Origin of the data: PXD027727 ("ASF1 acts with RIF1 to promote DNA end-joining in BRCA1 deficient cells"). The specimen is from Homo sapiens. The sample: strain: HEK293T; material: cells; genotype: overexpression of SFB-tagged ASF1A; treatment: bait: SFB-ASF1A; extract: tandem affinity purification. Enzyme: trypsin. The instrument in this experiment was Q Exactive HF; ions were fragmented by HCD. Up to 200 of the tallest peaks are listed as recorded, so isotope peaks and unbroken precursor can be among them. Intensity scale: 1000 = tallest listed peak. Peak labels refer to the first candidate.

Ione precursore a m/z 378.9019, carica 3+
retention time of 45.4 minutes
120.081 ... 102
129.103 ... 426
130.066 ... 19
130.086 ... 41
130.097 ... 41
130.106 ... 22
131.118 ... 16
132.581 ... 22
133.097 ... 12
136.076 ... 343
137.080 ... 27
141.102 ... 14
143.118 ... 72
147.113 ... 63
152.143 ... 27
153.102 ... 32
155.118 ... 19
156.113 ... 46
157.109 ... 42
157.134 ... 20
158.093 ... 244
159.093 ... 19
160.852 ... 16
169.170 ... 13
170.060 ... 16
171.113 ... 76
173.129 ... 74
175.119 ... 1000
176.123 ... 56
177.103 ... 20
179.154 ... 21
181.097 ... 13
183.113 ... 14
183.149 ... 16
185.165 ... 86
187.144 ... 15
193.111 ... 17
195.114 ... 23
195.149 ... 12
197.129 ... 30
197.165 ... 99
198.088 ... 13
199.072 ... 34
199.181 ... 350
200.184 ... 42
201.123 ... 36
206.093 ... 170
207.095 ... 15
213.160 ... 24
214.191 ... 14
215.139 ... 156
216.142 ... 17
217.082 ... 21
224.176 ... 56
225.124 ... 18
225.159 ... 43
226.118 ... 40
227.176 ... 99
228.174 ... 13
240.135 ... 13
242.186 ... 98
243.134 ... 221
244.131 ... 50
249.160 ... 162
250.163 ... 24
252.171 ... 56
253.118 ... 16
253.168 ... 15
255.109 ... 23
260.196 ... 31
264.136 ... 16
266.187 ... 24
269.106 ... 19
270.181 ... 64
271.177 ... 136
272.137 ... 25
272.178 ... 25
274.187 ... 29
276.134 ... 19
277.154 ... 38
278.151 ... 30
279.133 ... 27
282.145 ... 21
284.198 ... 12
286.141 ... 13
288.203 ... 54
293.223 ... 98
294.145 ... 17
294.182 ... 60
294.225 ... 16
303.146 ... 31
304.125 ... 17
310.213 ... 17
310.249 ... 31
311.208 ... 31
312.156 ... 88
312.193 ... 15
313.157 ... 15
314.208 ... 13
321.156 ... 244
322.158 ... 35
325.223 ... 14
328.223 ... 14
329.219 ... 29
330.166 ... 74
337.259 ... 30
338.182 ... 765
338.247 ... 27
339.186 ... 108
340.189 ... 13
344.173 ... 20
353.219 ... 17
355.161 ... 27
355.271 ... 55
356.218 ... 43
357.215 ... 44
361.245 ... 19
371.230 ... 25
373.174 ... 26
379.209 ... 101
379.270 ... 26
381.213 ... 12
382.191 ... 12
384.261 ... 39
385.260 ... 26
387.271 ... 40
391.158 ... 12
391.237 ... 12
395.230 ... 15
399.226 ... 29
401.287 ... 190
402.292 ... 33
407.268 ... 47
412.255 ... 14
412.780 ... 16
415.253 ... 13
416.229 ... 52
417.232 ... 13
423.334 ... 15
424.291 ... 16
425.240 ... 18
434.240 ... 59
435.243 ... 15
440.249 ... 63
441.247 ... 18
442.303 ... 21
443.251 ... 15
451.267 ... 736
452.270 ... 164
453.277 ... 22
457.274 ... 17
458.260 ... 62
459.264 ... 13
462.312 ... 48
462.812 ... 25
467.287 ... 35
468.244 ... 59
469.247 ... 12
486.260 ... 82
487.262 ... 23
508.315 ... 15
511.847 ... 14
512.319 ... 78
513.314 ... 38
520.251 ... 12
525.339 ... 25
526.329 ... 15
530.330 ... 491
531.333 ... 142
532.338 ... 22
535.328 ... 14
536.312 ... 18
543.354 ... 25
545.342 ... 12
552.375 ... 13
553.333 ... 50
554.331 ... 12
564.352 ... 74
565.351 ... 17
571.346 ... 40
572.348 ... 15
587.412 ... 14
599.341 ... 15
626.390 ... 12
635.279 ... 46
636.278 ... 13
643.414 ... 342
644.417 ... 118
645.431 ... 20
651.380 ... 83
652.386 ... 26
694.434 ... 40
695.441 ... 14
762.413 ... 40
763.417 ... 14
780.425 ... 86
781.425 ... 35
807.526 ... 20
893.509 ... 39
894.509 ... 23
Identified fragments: 175.119 y1; 338.182 y2; 451.267 y3; 199.181 LL-28 internal; 136.076 imm(Y); 158.093 y1-17; 321.156 y2-17; 243.134 IE internal; 452.270 y3 iso1; 249.160 LY-28 internal; 215.139 IE-28 internal; 339.186 y2 iso1; 227.176 LL internal; 242.186 b2; 312.156 IES-18 internal; 780.425 y6; 651.380 y5; 564.352 y4; 173.129 SL-28 internal; 330.166 IES internal; 458.260 KIES internal; 434.240 y3-17; 224.176 b2-18; 176.123 y1 iso1; 355.271 b3; 553.333 b5-18; 225.159 b2-17; 157.109 y1-18; 200.184 LL-28 internal iso1; 571.346 b5; 762.413 y6-18; 893.509 y7; 277.154 LY internal; 201.123 SL internal; 322.158 y2-17 iso1; 781.425 y6 iso1; 467.287 b4-17; 199.072 ES-18 internal; 337.259 b3-18; 137.080 imm(Y) iso1; 338.247 b3-17; 652.386 y5 iso1; 543.354 a5; 371.230 KIE internal; 250.163 LY-28 internal iso1; 894.509 y7 iso1; 453.277 y3 iso2; 217.082 ES internal; 225.124 IE-18 internal; 216.142 IE-28 internal iso1; 565.351 y4 iso1; 353.219 KIE-18 internal; 443.251 IESL internal; 572.348 b5 iso1; 435.243 y3-17 iso1; 313.157 IES-18 internal iso1; 183.113 SL-18 internal; 763.417 y6-18 iso1; 214.191 a2; 340.189 y2 iso2; 459.264 KIES internal iso1; 314.208 SLL internal; 554.331 b5-18 iso1
Proposed peptide: IKIESLLYR
Estimated confidence: 95%
PTMs: none | Molecular formula: C53H91N13O14 | Explained intensity: 53% | Backbone bonds with an ion: 7 of 8 | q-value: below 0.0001 | Protein match: Probable helicase with zinc finger domain (HELZ, P42694) | Protein positions: 55-63 | Species: Homo sapiens